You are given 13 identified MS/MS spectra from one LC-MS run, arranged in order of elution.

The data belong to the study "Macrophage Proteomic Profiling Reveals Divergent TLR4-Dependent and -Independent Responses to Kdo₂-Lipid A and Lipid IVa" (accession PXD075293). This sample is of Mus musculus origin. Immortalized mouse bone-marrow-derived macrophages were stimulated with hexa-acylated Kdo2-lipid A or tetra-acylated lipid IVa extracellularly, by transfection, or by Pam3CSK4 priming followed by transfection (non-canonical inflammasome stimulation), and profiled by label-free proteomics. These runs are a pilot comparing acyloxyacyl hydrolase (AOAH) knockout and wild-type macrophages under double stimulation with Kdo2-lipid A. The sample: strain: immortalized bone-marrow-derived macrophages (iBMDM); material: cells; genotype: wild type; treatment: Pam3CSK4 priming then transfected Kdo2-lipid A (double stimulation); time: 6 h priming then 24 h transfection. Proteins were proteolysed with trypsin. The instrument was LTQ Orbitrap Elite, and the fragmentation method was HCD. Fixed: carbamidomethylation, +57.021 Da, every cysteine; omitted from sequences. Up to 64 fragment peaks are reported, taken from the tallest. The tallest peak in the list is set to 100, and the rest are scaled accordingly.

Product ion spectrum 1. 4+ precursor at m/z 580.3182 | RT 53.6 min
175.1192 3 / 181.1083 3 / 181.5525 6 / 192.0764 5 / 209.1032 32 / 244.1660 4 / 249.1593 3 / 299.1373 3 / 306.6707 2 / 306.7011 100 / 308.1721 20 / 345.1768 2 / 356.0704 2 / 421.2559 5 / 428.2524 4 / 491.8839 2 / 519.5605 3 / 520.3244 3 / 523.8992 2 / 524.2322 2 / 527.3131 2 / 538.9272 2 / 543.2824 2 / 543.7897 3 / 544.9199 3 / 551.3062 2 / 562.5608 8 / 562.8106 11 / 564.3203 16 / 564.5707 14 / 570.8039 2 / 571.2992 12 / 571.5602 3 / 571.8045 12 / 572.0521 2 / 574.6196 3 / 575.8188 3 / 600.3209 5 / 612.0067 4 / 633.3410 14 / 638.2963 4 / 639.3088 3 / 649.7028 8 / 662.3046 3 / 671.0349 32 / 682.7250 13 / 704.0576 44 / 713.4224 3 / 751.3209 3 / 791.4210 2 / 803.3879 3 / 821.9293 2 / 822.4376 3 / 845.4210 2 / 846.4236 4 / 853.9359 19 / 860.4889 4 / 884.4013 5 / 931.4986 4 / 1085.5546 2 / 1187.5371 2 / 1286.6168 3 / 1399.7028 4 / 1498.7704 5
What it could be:
- AHVIVM[+15.9949]AATNRPNSIDPALRR (probable, 90%)
Peak assignments: 175.1192 is y1+; 181.1083 is a2+; 209.1032 is b2+; 299.1373 is int(PNS); 306.7011 is y5++; 308.1721 is b3+; 421.2559 is b4+; 520.3244 is b5+; 551.3062 is y15+++; 562.5608 is y20++++; 562.8106 is y20++++ 13C; 564.3203 is parent-CH4SO++++; 564.5707 is parent-CH4SO++++ 13C; 575.8188 is parent-H2O++++; 600.3209 is y16+++; 633.3410 is y17+++; 671.0349 is y18+++; 704.0576 is y19+++; 791.4210 is b8-H2O+; 845.4210 is b16-NH3++; 853.9359 is b16++

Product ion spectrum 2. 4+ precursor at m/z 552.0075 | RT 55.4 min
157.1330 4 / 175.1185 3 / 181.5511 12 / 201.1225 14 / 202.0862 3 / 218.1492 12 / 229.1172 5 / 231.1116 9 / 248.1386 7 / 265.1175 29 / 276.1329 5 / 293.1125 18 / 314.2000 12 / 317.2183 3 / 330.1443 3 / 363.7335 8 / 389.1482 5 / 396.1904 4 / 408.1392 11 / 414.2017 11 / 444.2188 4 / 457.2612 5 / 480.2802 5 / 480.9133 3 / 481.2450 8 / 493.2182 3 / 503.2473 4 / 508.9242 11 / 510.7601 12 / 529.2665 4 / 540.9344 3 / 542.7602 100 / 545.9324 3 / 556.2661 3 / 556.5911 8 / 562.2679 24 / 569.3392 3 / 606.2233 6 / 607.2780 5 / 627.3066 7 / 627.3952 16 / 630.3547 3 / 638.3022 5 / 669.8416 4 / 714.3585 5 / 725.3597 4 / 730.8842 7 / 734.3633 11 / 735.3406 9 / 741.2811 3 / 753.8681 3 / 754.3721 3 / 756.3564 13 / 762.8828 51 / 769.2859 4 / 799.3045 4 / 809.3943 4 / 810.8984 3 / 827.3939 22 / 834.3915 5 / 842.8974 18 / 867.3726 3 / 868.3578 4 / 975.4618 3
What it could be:
- YEDICPSTHNM[+15.9949]DVPNIKR (probable, 90%)
Peak assignments: 175.1185 is y1+; 265.1175 is a2+; 293.1125 is b2+; 314.2000 is y5++; 363.7335 is y6++; 389.1482 is int(DIC); 408.1392 is b3+; 508.9242 is y13+++; 562.2679 is y14+++; 627.3952 is y5+; 638.3022 is y16+++; 714.3585 is y12++; 730.8842 is y13-CH4SO++; 754.3721 is y13-NH3++; 762.8828 is y13++; 810.8984 is y14-CH4SO++; 834.3915 is y14-NH3++; 842.8974 is y14++
Probable second peptide in the scan: QFAEM[+15.9949]YVAK (2+), giving 218.1492 is y2+; 276.1329 is b2+; 317.2183 is y3+; 480.2802 is y4+; 756.3564 is y6+; 827.3939 is y7+

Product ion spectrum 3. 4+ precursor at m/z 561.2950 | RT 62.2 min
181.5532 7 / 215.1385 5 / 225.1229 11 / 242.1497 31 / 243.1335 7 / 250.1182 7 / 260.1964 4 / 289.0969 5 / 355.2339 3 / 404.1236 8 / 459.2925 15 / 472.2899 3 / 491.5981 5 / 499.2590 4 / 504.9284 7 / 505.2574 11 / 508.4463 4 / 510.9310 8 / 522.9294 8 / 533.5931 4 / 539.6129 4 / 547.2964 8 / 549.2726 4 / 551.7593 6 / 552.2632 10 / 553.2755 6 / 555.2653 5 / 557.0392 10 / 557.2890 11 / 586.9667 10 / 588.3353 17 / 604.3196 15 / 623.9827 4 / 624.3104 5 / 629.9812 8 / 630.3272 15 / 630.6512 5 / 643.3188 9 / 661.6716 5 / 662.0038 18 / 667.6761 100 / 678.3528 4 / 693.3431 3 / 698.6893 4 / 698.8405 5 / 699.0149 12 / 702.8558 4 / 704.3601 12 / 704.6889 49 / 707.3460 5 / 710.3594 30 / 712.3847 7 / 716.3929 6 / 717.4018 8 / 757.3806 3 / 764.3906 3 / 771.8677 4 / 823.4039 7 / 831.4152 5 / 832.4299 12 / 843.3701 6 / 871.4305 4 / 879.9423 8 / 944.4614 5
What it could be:
- LQLEIDQKKDAEDQEAQLK (confident, 99%)
Peak assignments: 215.1385 is int(LE-CO); 225.1229 is b2-NH3+; 242.1497 is b2+; 243.1335 is int(LE); 260.1964 is y2+; 355.2339 is b3+; 459.2925 is y4+; 510.9310 is y13+++; 549.2726 is y14+++; 557.0392 is parent-NH3++++; 557.2890 is parent-NH3++++ 13C; 586.9667 is y15+++; 588.3353 is y5+; 629.9812 is y16+++; 667.6761 is y17+++; 693.3431 is y12-NH3++; 710.3594 is y18+++; 712.3847 is b6+; 716.3929 is y6+; 757.3806 is y13-NH3++; 823.4039 is y14++; 831.4152 is y7+; 871.4305 is y15-NH3++; 879.9423 is y15++; 944.4614 is y16++

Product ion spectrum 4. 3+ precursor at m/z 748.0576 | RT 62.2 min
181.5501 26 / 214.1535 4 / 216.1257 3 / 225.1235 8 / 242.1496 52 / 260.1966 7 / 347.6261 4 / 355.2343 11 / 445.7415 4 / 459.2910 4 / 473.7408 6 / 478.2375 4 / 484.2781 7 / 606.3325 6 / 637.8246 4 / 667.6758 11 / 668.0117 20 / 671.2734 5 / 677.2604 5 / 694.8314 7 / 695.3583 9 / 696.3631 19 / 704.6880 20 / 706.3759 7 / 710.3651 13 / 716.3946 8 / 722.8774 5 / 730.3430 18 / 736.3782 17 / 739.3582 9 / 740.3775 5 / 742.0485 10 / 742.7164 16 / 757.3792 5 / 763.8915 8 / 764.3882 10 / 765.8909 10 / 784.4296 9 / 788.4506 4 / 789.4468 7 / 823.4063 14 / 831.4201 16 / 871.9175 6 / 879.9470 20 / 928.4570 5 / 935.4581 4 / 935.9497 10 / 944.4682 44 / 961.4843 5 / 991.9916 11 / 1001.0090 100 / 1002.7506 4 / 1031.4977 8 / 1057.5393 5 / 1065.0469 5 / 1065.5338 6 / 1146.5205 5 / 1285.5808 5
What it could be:
- LQLEIDQKKDAEDQEAQLK (confident, 99%)
Peak assignments: 214.1535 is a2+; 225.1235 is b2-NH3+; 242.1496 is b2+; 260.1966 is y2+; 355.2343 is b3+; 459.2910 is y4+; 484.2781 is b4+; 606.3325 is b10++; 667.6758 is y17+++; 668.0117 is y17+++ 13C; 695.3583 is b6-NH3+; 706.3759 is b12++; 710.3651 is y18+++; 716.3946 is y6+; 742.0485 is parent-H2O+++; 757.3792 is y13-NH3++; 763.8915 is b13++; 764.3882 is b13++ 13C; 765.8909 is y13++; 823.4063 is y14++; 831.4201 is y7+; 879.9470 is y15++; 935.4581 is y16-H2O++; 935.9497 is y16-NH3++; 944.4682 is y16++; 991.9916 is b17++; 1001.0090 is y17++; 1031.4977 is y9+; 1065.0469 is y18++; 1146.5205 is y10+

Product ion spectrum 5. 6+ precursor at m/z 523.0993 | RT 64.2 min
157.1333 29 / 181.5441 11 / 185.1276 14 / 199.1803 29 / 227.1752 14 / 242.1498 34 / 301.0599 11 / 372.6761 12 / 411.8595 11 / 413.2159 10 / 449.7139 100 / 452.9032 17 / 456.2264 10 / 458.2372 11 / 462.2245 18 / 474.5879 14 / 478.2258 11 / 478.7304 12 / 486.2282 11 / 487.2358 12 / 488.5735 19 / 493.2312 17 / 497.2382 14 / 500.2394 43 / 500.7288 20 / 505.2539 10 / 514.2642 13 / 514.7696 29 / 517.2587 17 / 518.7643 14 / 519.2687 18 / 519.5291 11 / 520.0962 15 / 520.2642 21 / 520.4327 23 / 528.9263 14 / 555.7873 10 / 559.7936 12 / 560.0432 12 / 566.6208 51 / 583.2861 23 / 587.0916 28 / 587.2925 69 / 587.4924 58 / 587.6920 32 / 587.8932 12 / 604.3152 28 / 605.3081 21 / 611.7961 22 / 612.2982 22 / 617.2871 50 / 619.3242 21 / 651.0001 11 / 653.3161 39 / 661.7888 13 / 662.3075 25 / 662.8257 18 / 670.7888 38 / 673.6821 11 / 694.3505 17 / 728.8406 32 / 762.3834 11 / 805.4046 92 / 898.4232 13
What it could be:
- ALSDHHVYLEGTLLKPNM[+15.9949]VTPGHACTQK (probable, 90%)
Peak assignments: 157.1333 is a2+; 185.1276 is b2+; 372.6761 is y6++; 449.7139 is y8++; 462.2245 is b8++; 486.2282 is y13+++; 487.2358 is int(KPNM[+15.9949]); 500.2394 is y9++; 518.7643 is b9++; 520.0962 is parent-H2O^6; 520.2642 is parent-NH3^6; 520.4327 is parent-NH3^6 13C; 528.9263 is y14+++; 566.6208 is y15+++; 583.2861 is b10++; 604.3152 is y16+++; 611.7961 is b11++; 612.2982 is b11++ 13C; 653.3161 is b12-H2O++; 728.8406 is y13++; 898.4232 is y8+

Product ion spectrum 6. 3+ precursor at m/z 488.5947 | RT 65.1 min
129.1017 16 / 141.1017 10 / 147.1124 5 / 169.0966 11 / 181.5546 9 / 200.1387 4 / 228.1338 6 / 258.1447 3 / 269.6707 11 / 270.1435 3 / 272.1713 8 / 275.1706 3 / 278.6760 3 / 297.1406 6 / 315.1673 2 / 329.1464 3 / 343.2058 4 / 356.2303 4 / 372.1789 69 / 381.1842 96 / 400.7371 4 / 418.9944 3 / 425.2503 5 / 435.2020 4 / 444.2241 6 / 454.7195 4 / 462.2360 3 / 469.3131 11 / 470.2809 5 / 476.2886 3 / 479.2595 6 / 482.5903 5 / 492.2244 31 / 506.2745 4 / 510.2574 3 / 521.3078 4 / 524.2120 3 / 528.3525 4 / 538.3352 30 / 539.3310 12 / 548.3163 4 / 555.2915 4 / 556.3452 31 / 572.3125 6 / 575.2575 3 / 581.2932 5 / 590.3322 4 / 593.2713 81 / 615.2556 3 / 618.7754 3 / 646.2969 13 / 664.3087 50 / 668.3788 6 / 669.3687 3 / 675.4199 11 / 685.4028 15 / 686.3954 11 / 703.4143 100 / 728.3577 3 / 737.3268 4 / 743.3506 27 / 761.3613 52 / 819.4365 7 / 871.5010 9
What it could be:
- KLNISFPATGCQK (confident, 99%)
Peak assignments: 129.1017 is y1-H2O+; 141.1017 is int(PA-CO); 147.1124 is y1+; 169.0966 is int(PA); 200.1387 is int(LN-CO); 228.1338 is int(LN); 258.1447 is y2-NH3+; 269.6707 is b5-H2O++; 270.1435 is int(PAT); 275.1706 is y2+; 278.6760 is b5++; 297.1406 is y5++; 315.1673 is int(NIS); 343.2058 is b6-H2O++; 356.2303 is b3+; 372.1789 is y7-H2O++; 381.1842 is y7++; 400.7371 is b7++; 435.2020 is y3+; 454.7195 is y8++; 462.2360 is int(NISF); 469.3131 is b4+; 482.5903 is parent-H2O+++; 492.2244 is y4+; 528.3525 is a5+; 538.3352 is b5-H2O+; 556.3452 is b5+; 575.2575 is y5-H2O+; 593.2713 is y5+; 615.2556 is int(PATGCQ); 646.2969 is y6-H2O+; 664.3087 is y6+; 675.4199 is a6+; 685.4028 is b6-H2O+; 703.4143 is b6+; 743.3506 is y7-H2O+; 761.3613 is y7+; 871.5010 is b8+

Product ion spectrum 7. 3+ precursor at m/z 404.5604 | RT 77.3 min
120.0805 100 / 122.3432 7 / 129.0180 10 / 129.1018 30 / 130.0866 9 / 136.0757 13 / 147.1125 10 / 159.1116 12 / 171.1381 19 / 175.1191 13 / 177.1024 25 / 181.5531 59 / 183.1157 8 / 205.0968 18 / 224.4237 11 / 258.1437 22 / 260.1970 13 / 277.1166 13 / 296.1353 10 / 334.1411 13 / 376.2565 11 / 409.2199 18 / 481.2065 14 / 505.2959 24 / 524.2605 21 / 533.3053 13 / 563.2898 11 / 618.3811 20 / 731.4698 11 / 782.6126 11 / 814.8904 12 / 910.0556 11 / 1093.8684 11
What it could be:
- FGFEIIETKK (probable, 95%)
Peak assignments: 120.0805 is Imm-F; 129.1018 is y1-H2O+; 130.0866 is y1-NH3+; 147.1125 is y1+; 177.1024 is a2+; 205.0968 is b2+; 277.1166 is int(FE); 334.1411 is int(GFE); 376.2565 is y3+; 481.2065 is b4+; 505.2959 is y4+; 618.3811 is y5+; 731.4698 is y6+

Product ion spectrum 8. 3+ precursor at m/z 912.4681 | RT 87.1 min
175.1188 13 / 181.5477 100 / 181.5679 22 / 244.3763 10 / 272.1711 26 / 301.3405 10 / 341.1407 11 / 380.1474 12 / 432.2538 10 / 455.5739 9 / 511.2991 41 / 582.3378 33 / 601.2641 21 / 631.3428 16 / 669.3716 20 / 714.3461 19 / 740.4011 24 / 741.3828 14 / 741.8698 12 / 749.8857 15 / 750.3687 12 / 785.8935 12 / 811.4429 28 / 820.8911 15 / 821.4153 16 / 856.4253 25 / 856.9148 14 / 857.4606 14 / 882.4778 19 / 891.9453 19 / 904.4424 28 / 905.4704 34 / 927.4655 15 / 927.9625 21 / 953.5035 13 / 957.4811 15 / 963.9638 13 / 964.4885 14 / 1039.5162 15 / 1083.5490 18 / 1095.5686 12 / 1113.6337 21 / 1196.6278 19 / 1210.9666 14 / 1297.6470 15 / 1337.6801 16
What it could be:
- FAAPVSGAQQPSASAGAAAAAAAAASAPAAPR (probable, 90%)
Peak assignments: 175.1188 is y1+; 272.1711 is y2+; 511.2991 is y5+; 582.3378 is y6+; 669.3716 is y7+; 740.4011 is y8+; 811.4429 is y9+; 882.4778 is y10+; 953.5035 is y11+; 957.4811 is b10+

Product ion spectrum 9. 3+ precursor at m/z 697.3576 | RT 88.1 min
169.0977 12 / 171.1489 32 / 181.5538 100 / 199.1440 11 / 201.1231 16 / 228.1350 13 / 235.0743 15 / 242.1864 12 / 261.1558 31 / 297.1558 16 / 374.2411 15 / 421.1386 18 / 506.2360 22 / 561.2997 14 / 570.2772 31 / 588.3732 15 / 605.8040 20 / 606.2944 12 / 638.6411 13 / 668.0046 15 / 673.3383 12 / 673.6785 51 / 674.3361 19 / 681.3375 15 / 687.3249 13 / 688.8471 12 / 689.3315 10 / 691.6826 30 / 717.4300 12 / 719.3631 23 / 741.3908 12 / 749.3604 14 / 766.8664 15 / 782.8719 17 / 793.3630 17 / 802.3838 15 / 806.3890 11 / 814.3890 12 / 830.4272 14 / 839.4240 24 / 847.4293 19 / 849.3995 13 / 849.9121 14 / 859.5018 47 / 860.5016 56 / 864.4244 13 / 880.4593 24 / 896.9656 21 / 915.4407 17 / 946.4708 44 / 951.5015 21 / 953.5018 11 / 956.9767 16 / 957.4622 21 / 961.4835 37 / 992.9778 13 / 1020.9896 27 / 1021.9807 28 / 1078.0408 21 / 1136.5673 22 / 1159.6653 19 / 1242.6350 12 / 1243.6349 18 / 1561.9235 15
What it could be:
- APEVSQHVYQAYETILKN (confident, 99%)
Peak assignments: 169.0977 is b2+; 261.1558 is y2+; 374.2411 is y3+; 570.2772 is b10++; 588.3732 is y5+; 605.8040 is b11++; 673.6785 is y17+++; 687.3249 is b12++; 691.6826 is parent-NH3+++; 749.3604 is b7+; 793.3630 is b14-H2O++; 802.3838 is b14++; 830.4272 is b8-H2O+; 847.4293 is y14++; 849.9121 is b15-H2O++; 896.9656 is y15++; 915.4407 is b16++; 951.5015 is y8+; 961.4835 is y16++; 1242.6350 is y10+; 1243.6349 is y10+ 13C

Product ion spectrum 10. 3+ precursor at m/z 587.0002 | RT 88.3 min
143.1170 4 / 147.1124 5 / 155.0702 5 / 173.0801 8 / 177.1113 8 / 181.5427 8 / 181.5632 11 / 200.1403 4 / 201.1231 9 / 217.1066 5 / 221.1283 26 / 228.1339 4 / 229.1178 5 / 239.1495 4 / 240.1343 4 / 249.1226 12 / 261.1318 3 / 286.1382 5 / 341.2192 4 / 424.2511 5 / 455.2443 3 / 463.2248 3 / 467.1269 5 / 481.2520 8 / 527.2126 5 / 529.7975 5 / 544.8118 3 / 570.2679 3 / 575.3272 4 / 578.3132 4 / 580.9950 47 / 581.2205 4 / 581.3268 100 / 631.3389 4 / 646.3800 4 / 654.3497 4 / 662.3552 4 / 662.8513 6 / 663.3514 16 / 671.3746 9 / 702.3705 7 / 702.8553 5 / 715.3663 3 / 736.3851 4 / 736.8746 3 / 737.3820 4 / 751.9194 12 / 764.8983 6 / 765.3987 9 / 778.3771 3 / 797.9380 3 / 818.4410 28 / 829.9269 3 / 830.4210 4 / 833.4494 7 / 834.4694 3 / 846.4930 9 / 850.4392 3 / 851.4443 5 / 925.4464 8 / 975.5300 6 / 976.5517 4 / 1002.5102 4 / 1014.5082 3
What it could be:
- QKVDSLLESLEKIEK (probable, 90%)
Peak assignments: 147.1124 is y1+; 201.1231 is int(SL); 239.1495 is b2-H2O+; 240.1343 is b2-NH3+; 544.8118 is y9++; 580.9950 is parent-H2O+++; 581.3268 is parent-NH3+++; 646.3800 is y5+; 654.3497 is b6-NH3+; 671.3746 is b6+; 751.9194 is y13++; 797.9380 is b14-H2O++; 846.4930 is y7+; 975.5300 is y8+

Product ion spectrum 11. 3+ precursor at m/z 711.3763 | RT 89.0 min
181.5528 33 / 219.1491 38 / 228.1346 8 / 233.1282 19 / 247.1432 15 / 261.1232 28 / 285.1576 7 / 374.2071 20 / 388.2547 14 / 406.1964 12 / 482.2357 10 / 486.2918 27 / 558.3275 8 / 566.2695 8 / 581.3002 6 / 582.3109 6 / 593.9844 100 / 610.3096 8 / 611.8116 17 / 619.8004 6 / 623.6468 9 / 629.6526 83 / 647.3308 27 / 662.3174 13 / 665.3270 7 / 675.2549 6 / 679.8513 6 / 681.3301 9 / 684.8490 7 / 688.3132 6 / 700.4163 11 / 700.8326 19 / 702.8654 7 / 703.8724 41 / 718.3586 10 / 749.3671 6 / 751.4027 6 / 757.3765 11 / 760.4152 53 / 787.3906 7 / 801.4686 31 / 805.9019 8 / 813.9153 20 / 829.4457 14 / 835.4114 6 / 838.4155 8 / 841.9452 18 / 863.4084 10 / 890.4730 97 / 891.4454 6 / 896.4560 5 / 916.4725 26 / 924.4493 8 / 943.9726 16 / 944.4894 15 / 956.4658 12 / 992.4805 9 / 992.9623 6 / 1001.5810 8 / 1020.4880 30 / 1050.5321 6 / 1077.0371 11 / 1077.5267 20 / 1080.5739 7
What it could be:
- LKGSAPSDM[+15.9949]LDSLTTIPELK (probable, 90%)
Peak assignments: 486.2918 is y4+; 566.2695 is b11++; 679.8513 is y12-H2O++; 700.4163 is y6+; 801.4686 is y7+; 838.4155 is y15++; 1001.5810 is y9+

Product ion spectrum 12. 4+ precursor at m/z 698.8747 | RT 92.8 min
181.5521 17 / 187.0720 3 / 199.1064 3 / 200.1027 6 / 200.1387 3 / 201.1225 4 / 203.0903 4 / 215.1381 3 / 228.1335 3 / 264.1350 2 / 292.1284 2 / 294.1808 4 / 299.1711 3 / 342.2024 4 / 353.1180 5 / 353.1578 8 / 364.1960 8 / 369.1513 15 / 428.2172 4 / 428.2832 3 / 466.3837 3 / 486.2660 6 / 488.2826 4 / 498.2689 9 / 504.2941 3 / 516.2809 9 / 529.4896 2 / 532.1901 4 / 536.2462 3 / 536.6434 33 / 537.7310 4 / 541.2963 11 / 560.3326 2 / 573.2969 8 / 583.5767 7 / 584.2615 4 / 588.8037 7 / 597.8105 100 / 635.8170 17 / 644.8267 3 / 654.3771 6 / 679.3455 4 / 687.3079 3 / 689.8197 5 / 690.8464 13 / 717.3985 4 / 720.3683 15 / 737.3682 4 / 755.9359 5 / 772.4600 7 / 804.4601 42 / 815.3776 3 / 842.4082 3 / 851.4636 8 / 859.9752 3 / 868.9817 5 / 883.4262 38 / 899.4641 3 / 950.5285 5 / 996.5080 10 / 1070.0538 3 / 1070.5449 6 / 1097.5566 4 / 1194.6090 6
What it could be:
- AQVEIITDGEEPAEM[+15.9949]IQVLGPKPALK (probable, 90%)
Peak assignments: 200.1027 is b2+; 299.1711 is b3+; 342.2024 is int(VEI); 428.2172 is b4+; 428.2832 is y4+; 504.2941 is y14+++; 536.6434 is y15+++; 541.2963 is b5+; 654.3771 is b6+; 755.9359 is y14++; 772.4600 is y15-CH4SO++; 804.4601 is y15++; 859.9752 is y16-H2O++; 868.9817 is y16++; 1070.0538 is y20++

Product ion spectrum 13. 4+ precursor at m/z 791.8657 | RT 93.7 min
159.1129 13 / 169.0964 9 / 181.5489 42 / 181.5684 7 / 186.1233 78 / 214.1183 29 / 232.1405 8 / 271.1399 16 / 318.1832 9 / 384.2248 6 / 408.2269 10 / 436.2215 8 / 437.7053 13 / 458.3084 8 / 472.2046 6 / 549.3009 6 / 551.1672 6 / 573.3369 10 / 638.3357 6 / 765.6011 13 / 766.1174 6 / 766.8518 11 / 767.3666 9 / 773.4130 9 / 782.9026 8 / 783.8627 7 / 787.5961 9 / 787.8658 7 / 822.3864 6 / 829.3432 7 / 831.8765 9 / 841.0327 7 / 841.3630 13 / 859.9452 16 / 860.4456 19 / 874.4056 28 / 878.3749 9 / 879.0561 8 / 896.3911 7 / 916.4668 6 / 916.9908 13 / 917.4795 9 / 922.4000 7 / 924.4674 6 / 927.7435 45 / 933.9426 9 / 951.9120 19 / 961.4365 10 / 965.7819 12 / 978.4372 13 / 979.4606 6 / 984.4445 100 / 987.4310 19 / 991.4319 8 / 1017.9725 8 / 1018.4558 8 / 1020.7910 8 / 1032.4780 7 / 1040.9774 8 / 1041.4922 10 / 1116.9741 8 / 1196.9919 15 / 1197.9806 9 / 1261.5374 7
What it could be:
- NVGIFLKNEDDEEEEEEKDEAEDLLGR (probable, 90%)
Peak assignments: 186.1233 is a2+; 214.1183 is b2+; 232.1405 is y2+; 271.1399 is b3+; 318.1832 is int(GIF); 384.2248 is b4+; 458.3084 is y4+; 573.3369 is y5+; 766.8518 is y13++; 773.4130 is y7+; 841.0327 is y21+++; 841.3630 is y21+++ 13C; 927.7435 is y23+++; 951.9120 is y16-NH3++; 978.4372 is b25+++; 984.4445 is y25+++; 1196.9919 is y20++